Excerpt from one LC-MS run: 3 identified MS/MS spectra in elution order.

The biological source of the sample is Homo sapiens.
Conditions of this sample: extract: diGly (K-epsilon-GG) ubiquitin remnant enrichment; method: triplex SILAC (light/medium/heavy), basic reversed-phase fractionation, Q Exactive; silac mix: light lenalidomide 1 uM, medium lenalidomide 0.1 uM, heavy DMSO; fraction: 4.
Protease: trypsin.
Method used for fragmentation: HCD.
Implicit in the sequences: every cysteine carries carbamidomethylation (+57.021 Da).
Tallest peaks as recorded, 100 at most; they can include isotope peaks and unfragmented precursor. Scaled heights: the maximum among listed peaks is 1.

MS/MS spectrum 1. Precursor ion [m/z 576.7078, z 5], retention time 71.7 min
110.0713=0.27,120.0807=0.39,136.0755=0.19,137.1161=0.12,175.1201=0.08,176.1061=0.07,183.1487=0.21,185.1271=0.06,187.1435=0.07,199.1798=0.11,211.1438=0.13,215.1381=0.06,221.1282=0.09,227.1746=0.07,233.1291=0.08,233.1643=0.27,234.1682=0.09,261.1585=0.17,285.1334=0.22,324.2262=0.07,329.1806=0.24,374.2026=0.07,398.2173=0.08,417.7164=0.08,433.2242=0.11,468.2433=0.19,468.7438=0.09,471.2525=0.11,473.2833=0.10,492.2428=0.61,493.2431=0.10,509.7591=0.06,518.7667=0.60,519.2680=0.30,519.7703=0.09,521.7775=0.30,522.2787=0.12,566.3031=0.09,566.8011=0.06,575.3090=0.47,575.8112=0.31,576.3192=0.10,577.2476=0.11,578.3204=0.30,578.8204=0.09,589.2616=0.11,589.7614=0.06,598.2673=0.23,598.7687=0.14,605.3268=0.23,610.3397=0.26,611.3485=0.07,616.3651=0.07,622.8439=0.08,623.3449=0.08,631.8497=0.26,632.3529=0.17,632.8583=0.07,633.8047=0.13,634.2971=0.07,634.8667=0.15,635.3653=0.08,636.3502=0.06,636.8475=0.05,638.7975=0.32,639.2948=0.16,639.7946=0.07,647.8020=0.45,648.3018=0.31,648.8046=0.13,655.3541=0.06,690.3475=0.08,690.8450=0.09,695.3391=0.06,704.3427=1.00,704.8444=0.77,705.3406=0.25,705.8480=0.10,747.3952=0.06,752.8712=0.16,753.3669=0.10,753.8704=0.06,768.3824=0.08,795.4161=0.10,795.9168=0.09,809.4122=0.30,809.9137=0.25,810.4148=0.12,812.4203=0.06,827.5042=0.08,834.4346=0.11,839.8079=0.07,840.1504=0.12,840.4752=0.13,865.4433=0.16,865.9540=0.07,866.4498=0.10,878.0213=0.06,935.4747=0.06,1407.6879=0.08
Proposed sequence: FHLNDLACHSVLPLLLTTSHHNALR
Conf.: confident
Chemical formula: C128H203N39O35S
Identified fragments:
mz,ion
110.0713,imm H
120.0807,imm F
175.1201,y1
183.1487,internal LP-28
185.1271,internal LA
187.1435,internal LT-28
199.1798,internal LL-28
211.1438,internal LP
215.1381,internal LT
227.1746,internal LL
285.1334,b2
324.2262,internal LPL
374.2026,y6^2
398.2173,b3
417.7164,y7^2
468.2433,y8^2
468.7438,y8^2+i
473.2833,y4
509.7591,y9-18^2
518.7667,y9^2
519.2680,y9^2+i
519.7703,y9^2+2i
566.3031,y10-18^2
566.8011,y10-18^2+i
589.2616,b10-18^2
589.7614,b10-18^2+i
598.2673,b10^2
598.7687,b10^2+i
610.3397,y5
611.3485,y5+i
622.8439,y11-18^2
623.3449,y11-18^2+i
631.8497,y11^2
632.3529,y11^2+i
632.8583,y11^2+2i
638.7975,b11-18^2
639.2948,b11-18^2+i
639.7946,b11-18^2+2i
647.8020,b11^2
648.3018,b11^2+i
648.8046,b11^2+2i
695.3391,b12-18^2
704.3427,b12^2
704.8444,b12^2+i
705.3406,b12^2+2i
705.8480,b12^2+3i
747.3952,y6
752.8712,b13^2
753.3669,b13^2+i
753.8704,b13^2+2i
809.4122,b14^2
809.9137,b14^2+i
810.4148,b14^2+2i
834.4346,y7
935.4747,y8
1407.6879,b12

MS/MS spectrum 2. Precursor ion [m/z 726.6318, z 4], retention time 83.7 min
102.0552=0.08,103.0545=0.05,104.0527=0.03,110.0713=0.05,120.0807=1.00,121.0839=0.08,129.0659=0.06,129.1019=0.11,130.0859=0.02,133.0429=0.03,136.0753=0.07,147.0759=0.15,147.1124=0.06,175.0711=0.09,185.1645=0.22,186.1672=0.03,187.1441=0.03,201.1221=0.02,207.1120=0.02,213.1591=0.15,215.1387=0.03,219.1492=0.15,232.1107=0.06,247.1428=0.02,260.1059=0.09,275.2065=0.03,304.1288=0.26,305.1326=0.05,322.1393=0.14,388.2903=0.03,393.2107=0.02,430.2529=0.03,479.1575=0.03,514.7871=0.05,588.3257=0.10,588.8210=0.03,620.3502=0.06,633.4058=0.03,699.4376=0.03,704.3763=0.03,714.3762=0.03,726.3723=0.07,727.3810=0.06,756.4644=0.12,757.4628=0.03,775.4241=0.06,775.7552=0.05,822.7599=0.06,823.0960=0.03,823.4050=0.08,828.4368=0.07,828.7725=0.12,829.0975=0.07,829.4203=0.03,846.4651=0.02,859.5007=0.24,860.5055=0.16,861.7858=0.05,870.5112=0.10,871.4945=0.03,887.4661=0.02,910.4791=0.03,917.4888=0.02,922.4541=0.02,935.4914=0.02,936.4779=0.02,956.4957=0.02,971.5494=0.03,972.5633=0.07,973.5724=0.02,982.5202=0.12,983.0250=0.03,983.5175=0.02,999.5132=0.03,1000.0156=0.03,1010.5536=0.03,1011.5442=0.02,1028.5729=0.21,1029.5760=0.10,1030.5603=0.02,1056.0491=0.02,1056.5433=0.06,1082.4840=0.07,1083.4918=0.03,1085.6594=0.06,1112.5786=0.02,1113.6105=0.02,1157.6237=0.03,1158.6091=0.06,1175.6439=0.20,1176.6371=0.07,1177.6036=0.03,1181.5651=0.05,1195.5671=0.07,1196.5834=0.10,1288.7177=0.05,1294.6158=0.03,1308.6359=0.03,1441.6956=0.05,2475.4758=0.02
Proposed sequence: SSFVCVLLSHGEEGIIFGTNGPVDLKK
Conf.: confident
Chemical formula: C130H207N33O40S
Identified fragments:
mz,ion
102.0552,imm E
110.0713,imm H
120.0807,imm F
121.0839,imm F+i
129.1019,y1-18
130.0859,y1-17
133.0429,imm C(cam)
147.0759,a2
147.1124,y1
175.0711,b2
185.1645,internal VL-28
186.1672,internal VL-28+i
201.1221,internal LS
213.1591,internal VL
219.1492,internal FV-28
232.1107,internal VC-28
247.1428,internal FV
260.1059,internal VC
275.2065,y2
304.1288,b3-18
305.1326,b3-18+i
322.1393,b3
388.2903,y3
430.2529,y12^3
514.7871,y10^2
588.3257,y11^2
699.4376,y6
704.3763,y20^3
756.4644,y7
757.4628,y7+i
828.4368,y23^3
828.7725,y23^3+i
870.5112,y8
887.4661,y17^2
910.4791,y25^3
971.5494,y9
999.5132,y19^2
1000.0156,y19^2+i
1010.5536,y10-18
1011.5442,y10-17
1028.5729,y10
1029.5760,y10+i
1056.0491,y20^2
1157.6237,y11-18
1158.6091,y11-17
1175.6439,y11
1176.6371,y11+i
1288.7177,y12

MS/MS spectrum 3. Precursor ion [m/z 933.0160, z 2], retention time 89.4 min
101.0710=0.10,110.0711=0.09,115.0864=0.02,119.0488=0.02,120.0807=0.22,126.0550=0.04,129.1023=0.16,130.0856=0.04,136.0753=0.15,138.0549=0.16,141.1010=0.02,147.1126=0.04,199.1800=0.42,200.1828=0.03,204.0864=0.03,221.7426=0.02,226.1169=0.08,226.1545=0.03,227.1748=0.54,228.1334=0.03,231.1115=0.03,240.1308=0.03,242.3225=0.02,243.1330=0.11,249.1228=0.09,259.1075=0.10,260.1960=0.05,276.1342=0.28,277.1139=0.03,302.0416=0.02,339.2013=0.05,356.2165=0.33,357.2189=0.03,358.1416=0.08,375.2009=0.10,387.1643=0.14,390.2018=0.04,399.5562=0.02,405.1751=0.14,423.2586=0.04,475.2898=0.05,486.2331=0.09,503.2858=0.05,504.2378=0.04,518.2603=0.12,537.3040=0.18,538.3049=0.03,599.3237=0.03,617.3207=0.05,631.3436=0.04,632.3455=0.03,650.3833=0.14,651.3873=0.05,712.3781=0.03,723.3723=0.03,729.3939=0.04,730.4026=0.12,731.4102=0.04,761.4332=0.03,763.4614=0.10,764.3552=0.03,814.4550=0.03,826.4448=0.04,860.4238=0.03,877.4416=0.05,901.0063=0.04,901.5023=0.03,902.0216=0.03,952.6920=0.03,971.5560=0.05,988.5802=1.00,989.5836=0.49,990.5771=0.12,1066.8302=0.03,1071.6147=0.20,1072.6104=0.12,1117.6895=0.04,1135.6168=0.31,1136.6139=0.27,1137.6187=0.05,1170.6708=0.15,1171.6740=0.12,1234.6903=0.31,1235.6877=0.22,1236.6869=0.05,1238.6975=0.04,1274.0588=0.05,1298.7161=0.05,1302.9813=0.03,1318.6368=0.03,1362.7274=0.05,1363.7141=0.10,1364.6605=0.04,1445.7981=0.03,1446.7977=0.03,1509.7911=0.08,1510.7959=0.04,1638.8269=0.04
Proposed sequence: ILEFQVM(ox)PQLLNYLK
Conf.: confident
Chemical formula: C88H141N19O23S
Identified fragments:
mz,ion
101.0710,imm Q
120.0807,imm F
129.1023,y1-18
130.0856,y1-17
136.0753,imm Y
147.1126,y1
199.1800,a2
200.1828,a2+i
226.1169,internal PQ
227.1748,b2
228.1334,internal QV
243.1330,internal LE
260.1960,y2
276.1342,internal FQ
339.2013,internal PQL
356.2165,b3
357.2189,b3+i
375.2009,internal FQV
387.1643,internal EFQ-18
390.2018,internal LEF
405.1751,internal EFQ
423.2586,y3
475.2898,a4
486.2331,internal M(ox)PQL
503.2858,b4
518.2603,internal LEFQ
537.3040,y4
538.3049,y4+i
631.3436,b5
632.3455,b5+i
650.3833,y5
651.3873,y5+i
729.3939,internal PQLLNY
730.4026,b6
731.4102,b6+i
763.4614,y6
860.4238,b7-17
877.4416,b7
971.5560,y8-17
988.5802,y8
989.5836,y8+i
1071.6147,y9-64
1072.6104,y9-64+i
1135.6168,y9
1136.6139,y9+i
1137.6187,y9+2i
1234.6903,y10
1235.6877,y10+i
1236.6869,y10+2i
1362.7274,y11
1509.7911,y12
1510.7959,y12+i
1638.8269,y13